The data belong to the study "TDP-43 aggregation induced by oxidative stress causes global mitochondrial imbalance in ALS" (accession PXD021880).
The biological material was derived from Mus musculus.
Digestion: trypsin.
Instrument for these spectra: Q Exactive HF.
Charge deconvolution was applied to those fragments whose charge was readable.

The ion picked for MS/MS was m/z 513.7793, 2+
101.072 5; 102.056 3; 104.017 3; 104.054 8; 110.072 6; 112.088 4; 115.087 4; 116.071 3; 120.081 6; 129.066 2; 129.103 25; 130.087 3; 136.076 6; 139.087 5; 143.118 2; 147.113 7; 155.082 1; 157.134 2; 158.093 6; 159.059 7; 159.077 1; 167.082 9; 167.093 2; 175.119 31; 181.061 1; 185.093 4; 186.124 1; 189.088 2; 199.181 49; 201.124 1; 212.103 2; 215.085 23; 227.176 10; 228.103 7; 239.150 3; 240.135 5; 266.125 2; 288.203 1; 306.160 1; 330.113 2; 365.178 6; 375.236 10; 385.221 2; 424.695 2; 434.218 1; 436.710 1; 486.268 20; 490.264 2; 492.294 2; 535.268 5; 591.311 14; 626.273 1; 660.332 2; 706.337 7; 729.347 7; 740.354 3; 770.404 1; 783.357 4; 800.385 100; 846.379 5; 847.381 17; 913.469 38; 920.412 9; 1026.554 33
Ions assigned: 101.072 Q immonium, 104.054 M immonium, 110.072 H immonium, 112.088 R-NH3 immonium, 158.093 y1-NH3, 175.119 y1, 199.181 a2, 227.176 b2, 266.125 internal-AH(+57.02), 306.160 y2, 365.178 y5++, 434.218 y3, 492.294 b4, 535.268 y4, 729.347 y5, 783.357 y6-NH3, 800.385 y6, 913.469 y7, 1026.554 prec
Best candidate: IIAH(+57.02)TQMR (probable)
Theoretical neutral mass: 1025.5440 Da
Precursor error: +0.0 ppm
Share of listed intensity explained: 57%
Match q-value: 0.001
Observed mass: 1025.544 Da
Order not shown by the fragments: none